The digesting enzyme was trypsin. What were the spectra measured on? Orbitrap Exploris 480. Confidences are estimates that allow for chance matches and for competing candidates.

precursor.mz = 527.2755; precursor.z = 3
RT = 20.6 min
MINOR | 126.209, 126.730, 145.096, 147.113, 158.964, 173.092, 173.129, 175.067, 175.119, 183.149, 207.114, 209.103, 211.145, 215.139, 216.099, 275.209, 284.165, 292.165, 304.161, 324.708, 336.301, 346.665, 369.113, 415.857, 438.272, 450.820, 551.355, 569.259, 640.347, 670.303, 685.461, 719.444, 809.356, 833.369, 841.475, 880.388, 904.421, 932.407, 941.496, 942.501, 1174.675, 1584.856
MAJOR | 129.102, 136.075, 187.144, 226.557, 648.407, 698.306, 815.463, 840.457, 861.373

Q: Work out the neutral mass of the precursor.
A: 1578.805 Da, obtained as 3 × (m/z − 1.00728).

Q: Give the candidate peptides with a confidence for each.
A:
- ERPEGEYAPLYKK	near certain

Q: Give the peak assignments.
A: 136.08 immonium Y | 698.31 b6 | 648.41 y5 | 129.10 y1-H2O | 861.37 b7 | 438.27 y3 | 324.71 y5++ | 551.36 y4 | 932.41 b8 | 275.21 y2 | 904.42 a8 | 147.11 y1 | 719.44 y6

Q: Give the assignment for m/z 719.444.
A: At m/z 719.444: y6, corresponding to the last 6 residues (APLYKK), charge 1+.

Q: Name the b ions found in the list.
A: b6, b7 and b8.

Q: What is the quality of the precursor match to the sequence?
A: Calculated m/z 527.2753 implies an error of +0.3 ppm.

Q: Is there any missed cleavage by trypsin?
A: 1 left uncut: after K12.